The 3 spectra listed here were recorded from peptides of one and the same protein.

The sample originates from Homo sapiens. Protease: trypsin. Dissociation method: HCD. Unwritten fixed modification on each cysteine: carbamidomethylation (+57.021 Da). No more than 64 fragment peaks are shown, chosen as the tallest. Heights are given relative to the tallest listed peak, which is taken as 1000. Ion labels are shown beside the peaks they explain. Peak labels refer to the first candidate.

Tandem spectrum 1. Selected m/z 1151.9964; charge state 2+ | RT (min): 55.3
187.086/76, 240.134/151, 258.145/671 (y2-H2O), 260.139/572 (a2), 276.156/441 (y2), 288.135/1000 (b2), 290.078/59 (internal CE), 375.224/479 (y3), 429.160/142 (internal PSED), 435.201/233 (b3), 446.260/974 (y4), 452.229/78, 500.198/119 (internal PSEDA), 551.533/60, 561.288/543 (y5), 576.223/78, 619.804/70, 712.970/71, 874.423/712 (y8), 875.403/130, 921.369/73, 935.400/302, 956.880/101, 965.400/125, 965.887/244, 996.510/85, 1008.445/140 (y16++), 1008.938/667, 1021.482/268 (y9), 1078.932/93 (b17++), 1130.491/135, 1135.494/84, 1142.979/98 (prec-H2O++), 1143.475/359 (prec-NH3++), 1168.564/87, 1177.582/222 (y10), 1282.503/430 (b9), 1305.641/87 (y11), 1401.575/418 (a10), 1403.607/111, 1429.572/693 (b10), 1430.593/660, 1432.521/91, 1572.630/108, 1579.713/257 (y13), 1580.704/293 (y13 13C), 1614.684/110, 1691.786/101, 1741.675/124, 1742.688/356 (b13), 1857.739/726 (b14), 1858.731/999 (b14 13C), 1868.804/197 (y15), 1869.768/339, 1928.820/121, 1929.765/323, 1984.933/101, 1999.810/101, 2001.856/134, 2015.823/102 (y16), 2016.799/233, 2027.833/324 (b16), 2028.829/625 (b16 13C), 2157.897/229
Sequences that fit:
1. TWFCECNQRFPSEDAVEK [0.99]

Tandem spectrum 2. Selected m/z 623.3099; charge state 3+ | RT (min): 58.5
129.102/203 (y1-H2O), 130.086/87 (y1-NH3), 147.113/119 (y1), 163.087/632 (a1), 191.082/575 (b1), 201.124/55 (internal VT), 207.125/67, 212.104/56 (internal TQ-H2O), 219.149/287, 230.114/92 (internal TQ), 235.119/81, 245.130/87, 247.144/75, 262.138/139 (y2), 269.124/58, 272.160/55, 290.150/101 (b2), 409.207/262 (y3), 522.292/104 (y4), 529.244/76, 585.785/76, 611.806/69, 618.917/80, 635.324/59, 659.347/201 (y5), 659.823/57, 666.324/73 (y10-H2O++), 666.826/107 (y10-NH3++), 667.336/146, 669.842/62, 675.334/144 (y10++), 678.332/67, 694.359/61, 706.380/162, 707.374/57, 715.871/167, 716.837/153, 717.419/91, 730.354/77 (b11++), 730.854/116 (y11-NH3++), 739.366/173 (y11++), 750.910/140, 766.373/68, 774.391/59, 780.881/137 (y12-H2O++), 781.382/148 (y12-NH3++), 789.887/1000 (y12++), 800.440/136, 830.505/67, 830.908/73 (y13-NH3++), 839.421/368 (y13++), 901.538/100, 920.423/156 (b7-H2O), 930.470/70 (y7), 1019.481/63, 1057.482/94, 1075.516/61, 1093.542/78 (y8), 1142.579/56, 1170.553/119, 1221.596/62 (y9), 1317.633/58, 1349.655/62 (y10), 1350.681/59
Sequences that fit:
1. [Carbamyl]-FVTQQQYRDHLFDK [0.99]

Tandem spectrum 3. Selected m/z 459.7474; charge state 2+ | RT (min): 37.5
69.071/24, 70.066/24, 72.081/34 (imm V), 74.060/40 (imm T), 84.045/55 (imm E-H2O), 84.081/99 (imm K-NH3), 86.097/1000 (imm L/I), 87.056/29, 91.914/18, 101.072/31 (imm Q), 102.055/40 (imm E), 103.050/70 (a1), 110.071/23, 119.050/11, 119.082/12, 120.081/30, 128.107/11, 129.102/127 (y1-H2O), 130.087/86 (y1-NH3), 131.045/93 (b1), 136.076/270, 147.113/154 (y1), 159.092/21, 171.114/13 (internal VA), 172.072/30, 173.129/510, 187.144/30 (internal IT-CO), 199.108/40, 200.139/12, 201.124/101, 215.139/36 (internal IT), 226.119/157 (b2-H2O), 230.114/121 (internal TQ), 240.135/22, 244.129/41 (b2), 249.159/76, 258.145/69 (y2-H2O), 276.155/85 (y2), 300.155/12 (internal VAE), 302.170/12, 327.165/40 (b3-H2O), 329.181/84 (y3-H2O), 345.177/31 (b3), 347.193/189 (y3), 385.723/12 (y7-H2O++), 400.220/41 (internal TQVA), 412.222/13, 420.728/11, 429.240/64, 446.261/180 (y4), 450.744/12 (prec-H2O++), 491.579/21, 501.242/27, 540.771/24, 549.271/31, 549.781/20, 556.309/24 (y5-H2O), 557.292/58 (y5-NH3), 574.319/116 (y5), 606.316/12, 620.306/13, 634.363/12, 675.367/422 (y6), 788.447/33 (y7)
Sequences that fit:
1. [Carbamyl]-SITQVAEK [0.99]

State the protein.
E3 SUMO-protein ligase ZNF451 (ZNF451, Q9Y4E5).

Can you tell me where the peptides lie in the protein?
FVTQQQYRDHLFDK (221-234), SITQVAEK (350-357), TWFCECNQRFPSEDAVEK (471-488).

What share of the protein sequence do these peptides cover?
Together they cover 40 out of 1061 residues (4%).